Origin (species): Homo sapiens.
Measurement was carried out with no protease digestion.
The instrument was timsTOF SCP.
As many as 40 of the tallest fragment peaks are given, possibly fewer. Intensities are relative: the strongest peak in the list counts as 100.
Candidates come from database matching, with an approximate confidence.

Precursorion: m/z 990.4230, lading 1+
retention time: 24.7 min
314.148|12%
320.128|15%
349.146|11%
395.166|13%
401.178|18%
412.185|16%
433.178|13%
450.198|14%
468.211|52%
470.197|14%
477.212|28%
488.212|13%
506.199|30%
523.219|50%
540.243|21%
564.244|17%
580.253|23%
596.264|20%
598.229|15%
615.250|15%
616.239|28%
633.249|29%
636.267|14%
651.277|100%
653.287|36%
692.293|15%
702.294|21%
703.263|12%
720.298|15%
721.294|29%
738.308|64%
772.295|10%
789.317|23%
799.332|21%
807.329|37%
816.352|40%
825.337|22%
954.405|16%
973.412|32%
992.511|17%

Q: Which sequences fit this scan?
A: SSYGQQSSF
ID confidence: 99%

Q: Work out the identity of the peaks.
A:
651.277	b6
738.308	b7
468.211	y4
523.219	b5
816.352	y7
807.329	b8-H2O
653.287	y6
973.412	parent-NH3
506.199	b5-NH3
721.294	b7-NH3
633.249	b6-H2O
477.212	internal-YGQQ
825.337	b8
799.332	y7-NH3
596.264	y5
401.178	internal-GQQS
720.298	b7-H2O
450.198	y4-H2O
636.267	y6-NH3
395.166	b4
314.148	internal-GQQ
349.146	internal-YGQ

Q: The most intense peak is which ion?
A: Identity of m/z 651.277: b6 - the first 6 residues (SSYGQQ), charge 1+.

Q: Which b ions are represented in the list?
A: b4, b5, b6, b7 and b8.

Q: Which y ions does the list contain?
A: y4, y5, y6 and y7.

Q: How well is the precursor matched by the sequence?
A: The calculated m/z is 990.4163, so the error is +6.7 ppm.